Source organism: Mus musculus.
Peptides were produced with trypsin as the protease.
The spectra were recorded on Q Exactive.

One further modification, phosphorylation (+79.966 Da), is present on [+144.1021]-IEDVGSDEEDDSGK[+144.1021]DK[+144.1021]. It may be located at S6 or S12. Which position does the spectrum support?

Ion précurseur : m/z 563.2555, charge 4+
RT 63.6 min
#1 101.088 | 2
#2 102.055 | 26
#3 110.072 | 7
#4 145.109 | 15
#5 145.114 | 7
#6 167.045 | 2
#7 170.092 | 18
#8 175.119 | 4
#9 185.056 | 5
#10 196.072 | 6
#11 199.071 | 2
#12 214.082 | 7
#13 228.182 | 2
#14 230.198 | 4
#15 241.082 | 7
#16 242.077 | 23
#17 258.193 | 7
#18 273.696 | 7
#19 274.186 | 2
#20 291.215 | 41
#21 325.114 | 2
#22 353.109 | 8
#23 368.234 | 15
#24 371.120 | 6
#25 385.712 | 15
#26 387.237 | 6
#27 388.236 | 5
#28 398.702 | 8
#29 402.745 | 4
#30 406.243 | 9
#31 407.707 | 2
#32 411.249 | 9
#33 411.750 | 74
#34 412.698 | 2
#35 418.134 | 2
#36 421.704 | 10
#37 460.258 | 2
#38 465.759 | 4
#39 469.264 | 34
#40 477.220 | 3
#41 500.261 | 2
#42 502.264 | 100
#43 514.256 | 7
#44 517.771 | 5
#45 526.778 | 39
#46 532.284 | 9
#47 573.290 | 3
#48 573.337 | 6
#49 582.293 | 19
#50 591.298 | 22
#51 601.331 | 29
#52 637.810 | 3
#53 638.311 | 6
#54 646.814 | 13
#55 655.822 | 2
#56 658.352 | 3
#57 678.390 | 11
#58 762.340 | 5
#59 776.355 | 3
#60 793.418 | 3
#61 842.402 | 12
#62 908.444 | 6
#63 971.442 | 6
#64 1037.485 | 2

Ion(s) y5++ at 411.750, y6++ at 469.264 and y7++ at 526.778: match for S6, no match for S12. The modification sits at S6, so the peptide is [+144.1021]-IEDVGS[+79.9663]DEEDDSGK[+144.1021]DK[+144.1021].

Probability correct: 98%
Annotated peaks: 291.22 [y1+] | 406.24 [y2+] | 368.23 [y4++] | 411.75 [y5++] | 469.26 [y6++] | 526.78 [y7++] | 591.30 [y8++] | 655.82 [y9++] | 258.19 [b1+] | 387.24 [b2+] | 502.26 [b3+] | 601.33 [b4+] | 658.35 [b5+] | 274.19 [y1-NH3+] | 388.24 [y2-H2O+] | 402.75 [y5-H2O++] | 460.26 [y6-H2O++] | 517.77 [y7-H2O++] | 582.29 [y8-H2O++] | 646.81 [y9-H2O++] | 776.36 [y12-H3PO4++] | 842.40 [b7-H3PO4+] | 971.44 [b8-H3PO4+] | 230.20 [a1+] | 573.34 [a4+] | 532.28 [internal-DSGK[+144.1021]] | 102.06 [E immonium] | 145.11 [whole tag]